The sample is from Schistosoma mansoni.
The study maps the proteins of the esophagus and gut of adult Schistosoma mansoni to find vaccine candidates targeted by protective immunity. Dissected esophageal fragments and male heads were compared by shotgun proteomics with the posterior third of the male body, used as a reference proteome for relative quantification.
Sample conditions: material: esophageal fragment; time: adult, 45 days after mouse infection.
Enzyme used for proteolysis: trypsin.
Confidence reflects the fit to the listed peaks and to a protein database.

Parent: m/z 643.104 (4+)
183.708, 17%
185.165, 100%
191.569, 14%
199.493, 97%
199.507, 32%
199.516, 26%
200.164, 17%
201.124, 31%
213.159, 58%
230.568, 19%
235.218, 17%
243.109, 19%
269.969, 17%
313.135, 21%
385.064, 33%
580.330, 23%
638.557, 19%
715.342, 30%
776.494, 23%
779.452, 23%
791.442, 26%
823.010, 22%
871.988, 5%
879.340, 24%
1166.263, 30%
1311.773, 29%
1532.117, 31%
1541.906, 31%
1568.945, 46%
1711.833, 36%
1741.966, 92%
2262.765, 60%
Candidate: IVEMNQLWGQLVDLITERKQR (confidence 60%)
Assignments: 1741.966 y14; 213.159 b2; 715.342 b6; 185.165 a2